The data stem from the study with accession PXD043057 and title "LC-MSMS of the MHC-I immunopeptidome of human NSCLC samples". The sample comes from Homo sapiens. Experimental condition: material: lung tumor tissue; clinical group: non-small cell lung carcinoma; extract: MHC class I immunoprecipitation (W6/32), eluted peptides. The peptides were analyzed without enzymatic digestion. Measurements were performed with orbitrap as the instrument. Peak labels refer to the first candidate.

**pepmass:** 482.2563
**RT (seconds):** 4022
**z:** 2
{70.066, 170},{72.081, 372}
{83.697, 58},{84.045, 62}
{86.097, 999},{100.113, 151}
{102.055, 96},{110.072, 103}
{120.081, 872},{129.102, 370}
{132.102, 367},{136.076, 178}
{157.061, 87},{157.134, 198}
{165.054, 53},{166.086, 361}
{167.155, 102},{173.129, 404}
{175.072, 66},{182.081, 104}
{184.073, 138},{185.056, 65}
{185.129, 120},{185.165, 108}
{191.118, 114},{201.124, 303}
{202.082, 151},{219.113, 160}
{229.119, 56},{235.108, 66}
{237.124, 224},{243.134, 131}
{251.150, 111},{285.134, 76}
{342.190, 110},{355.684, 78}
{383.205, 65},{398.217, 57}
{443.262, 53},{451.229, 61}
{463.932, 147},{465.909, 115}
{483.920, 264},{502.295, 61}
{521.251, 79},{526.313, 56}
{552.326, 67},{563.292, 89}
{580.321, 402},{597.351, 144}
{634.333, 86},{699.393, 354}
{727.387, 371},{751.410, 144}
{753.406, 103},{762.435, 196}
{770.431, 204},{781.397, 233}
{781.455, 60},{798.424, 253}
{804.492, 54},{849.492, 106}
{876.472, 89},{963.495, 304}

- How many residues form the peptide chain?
  The peptide is 8 residues long.

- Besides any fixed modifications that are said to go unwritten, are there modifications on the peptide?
  No.

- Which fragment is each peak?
  - imm. L/I, 86.097
- imm. H, 110.072
- imm. F, 120.081
- y1, 166.086
- b2-H2O, 184.073
- b2-NH3, 185.056
- b2, 202.082
- y2-H2O, 219.113
- y2, 237.124
- LH internal, 251.150
- HF internal, 285.134
- b6-NH3^2, 355.684
- LHF internal, 398.217
- b4, 443.262
- y4, 521.251
- KLHF internal, 526.313
- a5, 552.326
- b5-NH3, 563.292
- b5, 580.321
- y5, 634.333
- a6, 699.393
- b6, 727.387
- y6, 762.435
- a7, 770.431
- b7-NH3, 781.397
- b7, 798.424
- y7, 876.472

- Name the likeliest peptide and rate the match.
  SNKLHFAF - 99%

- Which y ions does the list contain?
  y1, y2, y4, y5, y6 and y7.

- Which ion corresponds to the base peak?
  What appears at m/z 86.097 is imm. L/I, namely the immonium ion of leucine or isoleucine.

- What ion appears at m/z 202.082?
  At m/z 202.082 the ion is b2, which denotes the first 2 residues (SN), charge 1+.

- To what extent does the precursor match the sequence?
  The calculated m/z equals 482.2560; accordingly, the error equals +0.7 ppm.